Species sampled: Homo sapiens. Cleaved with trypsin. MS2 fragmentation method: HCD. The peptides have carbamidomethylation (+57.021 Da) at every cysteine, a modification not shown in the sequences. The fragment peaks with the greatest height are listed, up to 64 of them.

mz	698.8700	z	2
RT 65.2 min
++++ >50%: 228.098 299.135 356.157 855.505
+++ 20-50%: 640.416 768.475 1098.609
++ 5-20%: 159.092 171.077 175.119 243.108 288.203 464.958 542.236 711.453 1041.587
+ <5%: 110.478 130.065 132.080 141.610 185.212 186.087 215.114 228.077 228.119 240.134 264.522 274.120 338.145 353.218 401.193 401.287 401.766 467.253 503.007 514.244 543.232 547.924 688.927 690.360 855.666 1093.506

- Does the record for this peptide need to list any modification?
  Yes; acetylation on the N-terminus.

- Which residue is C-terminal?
  That is arginine (R).

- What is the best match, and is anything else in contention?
  (+42.01)-AGGAGWSGAPAALLR (99%)

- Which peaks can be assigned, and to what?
  immonium W 159.092
b2 171.077
y1 175.119
internal-GGA 186.087
b3 228.098
internal-APA 240.134
internal-GGAG 243.108
internal-WS 274.120
y2 288.203
b4 299.135
b5-H2O 338.145
internal-PAAL 353.218
b5 356.157
y3 401.287
a6 514.244
b6 542.236
y6 640.416
p-NH3++ 690.360
y7 711.453
y8 768.475
y9 855.505
y10 1041.587
y11 1098.609